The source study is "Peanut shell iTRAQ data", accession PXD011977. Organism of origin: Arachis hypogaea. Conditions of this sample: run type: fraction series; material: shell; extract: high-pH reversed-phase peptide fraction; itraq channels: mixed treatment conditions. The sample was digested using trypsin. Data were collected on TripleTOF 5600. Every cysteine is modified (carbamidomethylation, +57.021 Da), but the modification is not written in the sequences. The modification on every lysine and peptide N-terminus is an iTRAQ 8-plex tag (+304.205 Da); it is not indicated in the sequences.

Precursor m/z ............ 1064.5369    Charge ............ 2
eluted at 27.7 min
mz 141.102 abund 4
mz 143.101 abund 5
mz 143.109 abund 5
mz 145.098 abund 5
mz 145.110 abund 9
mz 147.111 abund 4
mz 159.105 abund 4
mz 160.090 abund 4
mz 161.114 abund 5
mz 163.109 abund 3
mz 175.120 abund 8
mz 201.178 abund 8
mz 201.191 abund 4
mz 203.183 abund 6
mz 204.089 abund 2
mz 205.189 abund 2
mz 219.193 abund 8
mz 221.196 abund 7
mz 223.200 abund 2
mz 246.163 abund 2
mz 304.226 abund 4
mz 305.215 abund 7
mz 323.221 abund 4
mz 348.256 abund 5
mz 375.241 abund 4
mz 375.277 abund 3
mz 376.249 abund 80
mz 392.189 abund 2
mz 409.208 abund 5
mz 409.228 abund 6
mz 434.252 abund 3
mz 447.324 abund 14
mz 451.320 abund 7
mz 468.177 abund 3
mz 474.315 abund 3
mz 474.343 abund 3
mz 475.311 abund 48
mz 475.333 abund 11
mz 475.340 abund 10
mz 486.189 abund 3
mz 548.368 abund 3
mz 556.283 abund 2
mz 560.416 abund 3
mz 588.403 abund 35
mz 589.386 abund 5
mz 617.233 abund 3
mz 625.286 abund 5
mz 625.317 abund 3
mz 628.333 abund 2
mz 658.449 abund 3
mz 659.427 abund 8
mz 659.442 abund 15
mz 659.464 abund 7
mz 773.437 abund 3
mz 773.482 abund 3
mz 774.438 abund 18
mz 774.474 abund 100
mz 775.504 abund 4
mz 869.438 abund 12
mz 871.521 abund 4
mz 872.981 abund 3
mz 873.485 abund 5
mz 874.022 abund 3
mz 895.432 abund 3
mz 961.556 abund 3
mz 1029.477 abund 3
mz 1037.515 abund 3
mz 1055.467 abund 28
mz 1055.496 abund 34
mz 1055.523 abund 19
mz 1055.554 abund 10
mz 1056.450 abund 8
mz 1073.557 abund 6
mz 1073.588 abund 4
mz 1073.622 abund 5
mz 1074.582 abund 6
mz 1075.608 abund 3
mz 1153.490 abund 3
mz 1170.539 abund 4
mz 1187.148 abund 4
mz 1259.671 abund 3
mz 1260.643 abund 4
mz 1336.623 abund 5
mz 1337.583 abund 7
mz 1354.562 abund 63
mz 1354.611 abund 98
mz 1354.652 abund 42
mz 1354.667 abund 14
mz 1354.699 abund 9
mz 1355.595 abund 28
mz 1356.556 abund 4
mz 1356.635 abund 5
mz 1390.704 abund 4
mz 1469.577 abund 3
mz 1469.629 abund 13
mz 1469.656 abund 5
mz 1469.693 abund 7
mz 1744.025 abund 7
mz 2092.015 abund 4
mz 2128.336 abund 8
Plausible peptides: {"AVLADPSDGEMISEYAR": "99%"}
PTMs: only the fixed ones | Chemical formula: C84[13C]7H146N23[15N]O32S | Monoisotopic mass: 2127.0461 Da | Precursor error: +6.2 ppm | Backbone bonds with an ion: 12 of 16 | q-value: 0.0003 | Measured neutral mass: 2127.059 Da | Residues whose order the peaks leave open: S7-D8, G9-E10, S13-E14, Y15-A16
Ion assignments: y1 at 175.120, cleaved tag at 305.215, a1 at 348.256, b1 at 376.249, y3-NH3 at 392.189, y3 at 409.228, a2 at 447.324, b2 at 475.311, internal PSDGE at 486.189, a3 at 560.416, b3 at 588.403, y5 at 625.286, b4 at 659.442, b5 at 774.474, y7 at 869.438, b6 at 871.521, y9 at 1055.496, p-H2O^2+ at 1055.523, b8-H2O at 1055.554, b8 at 1073.588, y10-NH3 at 1153.490, b10 at 1259.671, y12-NH3 at 1337.583, y12 at 1354.611, b11 at 1390.704, y13 at 1469.629